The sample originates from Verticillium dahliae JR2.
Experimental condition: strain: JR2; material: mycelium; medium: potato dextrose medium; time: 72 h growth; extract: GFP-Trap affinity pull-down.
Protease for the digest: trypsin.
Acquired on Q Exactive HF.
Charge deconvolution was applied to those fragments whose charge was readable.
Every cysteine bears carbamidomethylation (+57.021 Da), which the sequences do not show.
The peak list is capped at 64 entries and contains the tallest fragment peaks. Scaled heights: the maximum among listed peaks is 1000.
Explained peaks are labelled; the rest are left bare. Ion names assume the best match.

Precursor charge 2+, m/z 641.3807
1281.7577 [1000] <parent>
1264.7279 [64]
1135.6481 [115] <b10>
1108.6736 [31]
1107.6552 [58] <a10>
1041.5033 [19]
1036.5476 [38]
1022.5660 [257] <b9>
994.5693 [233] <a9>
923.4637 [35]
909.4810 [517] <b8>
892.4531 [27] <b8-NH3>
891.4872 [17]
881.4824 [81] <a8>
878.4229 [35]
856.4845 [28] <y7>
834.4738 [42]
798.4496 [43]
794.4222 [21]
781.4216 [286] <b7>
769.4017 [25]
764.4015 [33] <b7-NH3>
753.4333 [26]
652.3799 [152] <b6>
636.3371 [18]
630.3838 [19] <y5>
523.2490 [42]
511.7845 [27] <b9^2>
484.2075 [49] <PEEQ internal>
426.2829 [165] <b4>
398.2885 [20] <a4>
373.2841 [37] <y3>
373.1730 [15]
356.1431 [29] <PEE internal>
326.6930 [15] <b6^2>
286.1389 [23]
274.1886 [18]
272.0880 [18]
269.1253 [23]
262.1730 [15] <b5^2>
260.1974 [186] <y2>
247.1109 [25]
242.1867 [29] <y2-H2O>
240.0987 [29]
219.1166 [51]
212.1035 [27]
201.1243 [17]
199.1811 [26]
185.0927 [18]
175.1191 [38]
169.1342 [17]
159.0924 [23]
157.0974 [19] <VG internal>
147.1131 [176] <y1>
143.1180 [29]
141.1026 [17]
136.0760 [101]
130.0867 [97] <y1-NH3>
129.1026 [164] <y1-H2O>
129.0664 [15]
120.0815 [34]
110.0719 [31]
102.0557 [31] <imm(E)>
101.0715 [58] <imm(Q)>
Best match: RVGLPEEQILK (99%)
Molecular formula: C57H100N16O17
Monoisotopic mass: 1280.7452 Da
Error: +1.3 ppm
Matched intensity: 79%
Cleavages seen: 7 of 10
Precursor neutral mass: 1280.747 Da